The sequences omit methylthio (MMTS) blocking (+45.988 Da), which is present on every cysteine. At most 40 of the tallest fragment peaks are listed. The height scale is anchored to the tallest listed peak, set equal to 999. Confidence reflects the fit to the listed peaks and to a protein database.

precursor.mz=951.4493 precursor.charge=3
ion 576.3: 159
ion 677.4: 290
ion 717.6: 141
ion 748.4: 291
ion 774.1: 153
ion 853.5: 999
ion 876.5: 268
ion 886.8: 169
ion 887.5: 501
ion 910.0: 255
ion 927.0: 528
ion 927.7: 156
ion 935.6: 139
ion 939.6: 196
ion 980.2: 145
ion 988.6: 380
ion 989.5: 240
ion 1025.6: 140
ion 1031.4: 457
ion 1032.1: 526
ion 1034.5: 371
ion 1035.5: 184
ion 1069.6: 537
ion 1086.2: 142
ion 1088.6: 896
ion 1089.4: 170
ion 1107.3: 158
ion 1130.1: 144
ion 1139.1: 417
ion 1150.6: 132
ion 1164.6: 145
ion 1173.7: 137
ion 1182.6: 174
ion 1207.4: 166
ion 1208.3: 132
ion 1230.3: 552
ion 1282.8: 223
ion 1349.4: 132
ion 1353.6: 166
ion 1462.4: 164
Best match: [Gln->pyro-Glu]-QAEQELSDAHEQLNELSAQATSISAAK (90%)
Modified residues: cyclisation to pyroglutamate on the N-terminus
Chemical formula: C118H190N34O48
Share of listed intensity explained: 54%
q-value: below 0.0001
Protein match: Myosin heavy chain, muscle (BEMITA_LOCUS1370, A0A9P0A0Z4)
Position in protein: 1703-1729
Organism: Bemisia tabaci
Assignments: y6 at 576.3 | y7 at 677.4 | y8 at 748.4 | b15 2+ at 853.5 | y9 at 876.5 | b16 2+ at 910.0 | b18-H2O 2+ at 980.2 | y11 at 1034.5 | y11 isotope at 1035.5 | y21 2+ at 1086.2 | b20 2+ at 1088.6 | b21-H2O 2+ at 1130.1 | b21 2+ at 1139.1 | b22-H2O 2+ at 1173.7 | b22 2+ at 1182.6 | y23 2+ at 1207.4 | b23-H2O 2+ at 1230.3 | b24 2+ at 1282.8 | b12 at 1349.4 | b26 2+ at 1353.6

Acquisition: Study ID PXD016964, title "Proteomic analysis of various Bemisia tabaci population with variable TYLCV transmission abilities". The sample was taken from Bemisia tabaci. Whole-body proteomes of nine laboratory-reared whitefly populations from two cryptic species (MEAM1 and MED) differing in their ability to transmit Tomato yellow leaf curl virus were compared. The aim was to find insect and bacterial symbiont proteins associated with efficient virus transmission, with three biological and three technical replicates per population. Recorded for this sample: material: whole adult insects; medium: cotton seedlings. Digest: trypsin. Instrument | LTQ Orbitrap Velos. The fragment scans are low resolution (about ±0.5 m/z).